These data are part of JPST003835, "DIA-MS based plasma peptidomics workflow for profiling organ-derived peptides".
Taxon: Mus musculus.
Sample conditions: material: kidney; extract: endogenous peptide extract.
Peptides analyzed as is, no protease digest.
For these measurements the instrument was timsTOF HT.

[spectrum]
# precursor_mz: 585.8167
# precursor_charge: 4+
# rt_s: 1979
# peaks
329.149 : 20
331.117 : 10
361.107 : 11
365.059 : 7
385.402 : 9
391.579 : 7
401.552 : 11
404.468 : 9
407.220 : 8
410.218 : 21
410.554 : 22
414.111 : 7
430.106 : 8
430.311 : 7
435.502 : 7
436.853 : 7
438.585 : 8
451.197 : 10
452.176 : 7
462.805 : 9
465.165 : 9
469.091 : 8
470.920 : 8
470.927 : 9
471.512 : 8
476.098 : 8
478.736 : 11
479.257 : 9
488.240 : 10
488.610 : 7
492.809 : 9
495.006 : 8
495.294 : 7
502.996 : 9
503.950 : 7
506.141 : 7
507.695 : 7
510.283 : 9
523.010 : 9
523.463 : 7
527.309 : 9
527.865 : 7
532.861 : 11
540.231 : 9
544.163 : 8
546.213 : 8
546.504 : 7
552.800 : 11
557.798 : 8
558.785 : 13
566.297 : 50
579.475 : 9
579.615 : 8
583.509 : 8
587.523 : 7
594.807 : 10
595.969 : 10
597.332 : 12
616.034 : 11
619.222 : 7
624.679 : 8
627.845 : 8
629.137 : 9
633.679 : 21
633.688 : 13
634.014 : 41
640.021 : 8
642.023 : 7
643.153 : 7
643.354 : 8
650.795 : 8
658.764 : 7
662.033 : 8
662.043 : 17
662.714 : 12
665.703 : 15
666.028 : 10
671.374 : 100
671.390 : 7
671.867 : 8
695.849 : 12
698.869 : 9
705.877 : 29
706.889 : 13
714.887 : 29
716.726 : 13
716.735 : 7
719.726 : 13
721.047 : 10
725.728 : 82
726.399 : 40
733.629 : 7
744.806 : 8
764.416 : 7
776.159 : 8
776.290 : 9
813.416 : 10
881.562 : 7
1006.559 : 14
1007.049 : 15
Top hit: (pyro)-QLEHRKENLPLSVSRQLYF (firm)
PTMs: cyclisation to pyroglutamate on the N-terminus
Calculated mass: 2339.2386 Da
Share of listed intensity explained: 39%
Cleavages seen: 9 of 18
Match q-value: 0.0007
Precursor neutral mass: 2339.238 Da
Identified fragments: {"y2+": 329.149, "y6++": 407.220, "b10+++": 410.218, "b10+++ M+1": 410.554, "b9++": 566.297, "b16+++": 633.679, "b16+++ M+1": 634.014, "b11++": 671.374, "b12-H2O++": 705.877, "b12++": 714.887, "b18+++": 725.728, "y5+": 726.399, "b13++": 764.416, "y6+": 813.416, "b17++": 1006.559}